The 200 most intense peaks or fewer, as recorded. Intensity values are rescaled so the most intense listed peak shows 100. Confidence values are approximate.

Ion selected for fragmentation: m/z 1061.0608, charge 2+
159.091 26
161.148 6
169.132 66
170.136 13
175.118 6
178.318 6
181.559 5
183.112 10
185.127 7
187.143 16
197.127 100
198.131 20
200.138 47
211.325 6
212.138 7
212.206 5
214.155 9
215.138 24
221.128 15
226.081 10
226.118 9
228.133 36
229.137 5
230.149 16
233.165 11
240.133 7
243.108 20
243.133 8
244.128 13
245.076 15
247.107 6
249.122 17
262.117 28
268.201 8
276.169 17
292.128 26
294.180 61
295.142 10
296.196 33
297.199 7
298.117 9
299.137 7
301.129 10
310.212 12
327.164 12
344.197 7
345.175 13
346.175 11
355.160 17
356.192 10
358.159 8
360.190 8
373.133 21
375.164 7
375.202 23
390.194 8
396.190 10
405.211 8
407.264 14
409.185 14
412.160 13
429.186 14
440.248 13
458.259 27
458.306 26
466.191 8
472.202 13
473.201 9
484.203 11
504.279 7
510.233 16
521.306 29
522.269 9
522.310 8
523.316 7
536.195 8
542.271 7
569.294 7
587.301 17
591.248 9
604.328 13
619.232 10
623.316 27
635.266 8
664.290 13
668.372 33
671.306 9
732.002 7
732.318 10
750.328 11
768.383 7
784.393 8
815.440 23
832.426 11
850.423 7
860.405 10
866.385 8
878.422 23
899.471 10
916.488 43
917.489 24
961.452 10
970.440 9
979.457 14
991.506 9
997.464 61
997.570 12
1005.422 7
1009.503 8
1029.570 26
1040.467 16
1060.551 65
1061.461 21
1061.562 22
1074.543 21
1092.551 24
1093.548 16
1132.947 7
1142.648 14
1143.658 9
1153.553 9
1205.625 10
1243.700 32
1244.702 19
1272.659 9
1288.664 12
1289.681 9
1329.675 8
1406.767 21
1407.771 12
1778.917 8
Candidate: LTKDEQYTLITFFNIFK
Estimated confidence: high
Next best: -
Elemental formula: C102H153N21O28
Mass error: -5.8 ppm
Explained intensity: 42%
Cleavages seen: 13 of 16
Protein: Alpha-galactosidase (Fjoh_3110, A5FFA1)
Taxon: Flavobacterium johnsoniae
Observed mass: 2120.107 Da
Peak assignments:
- 294.180: y(2)
- 407.264: y(3)
- 521.306: y(4)
- 668.372: y(5)
- 815.440: y(6)
- 916.488: y(7)
- 1029.570: y(8)
- 1142.648: y(9)
- 1243.700: y(10)
- 1406.767: y(11)
- 215.138: b(2)
- 458.259: b(4)
- 587.301: b(5)
- 878.422: b(7)
- 1092.551: b(9)
- 1205.625: b(10)
- 276.169: y(2)-H2O
- 504.279: y(4)-NH3
- 899.471: y(7)-NH3
- 197.127: b(2)-H2O
- 440.248: b(4)-H2O
- 569.294: b(5)-H2O
- 860.405: b(7)-H2O
- 961.452: b(8)-H2O
- 1074.543: b(9)-H2O
- 1288.664: b(11)-H2O
- 187.143: a(2)
- 850.423: a(7)
- 327.164: internal-TKD-H2O
- 345.175: internal-TKD
- 373.133: internal-DEQ
- 375.202: internal-FNI
- 396.190: internal-TFF
- 409.185: internal-FFN
- 510.233: internal-TFFN
- 522.269: internal-FFNI
- 536.195: internal-DEQY
- 198.131: b(2)-H2O iso1
- 522.310: y(4) iso1
- 917.489: y(7) iso1
- 1093.548: b(9) iso1
- 1143.658: y(9) iso1
- 1244.702: y(10) iso1
- 1407.771: y(11) iso1

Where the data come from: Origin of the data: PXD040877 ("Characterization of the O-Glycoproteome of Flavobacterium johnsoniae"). This sample is of Flavobacterium johnsoniae UW101 origin. Sample details: strain: UW101; material: soluble fraction; extract: SDS-PAGE gel bands, trypsin digest. Protein digestion was performed with trypsin. Tandem mass spectra were obtained on Orbitrap Fusion Lumos.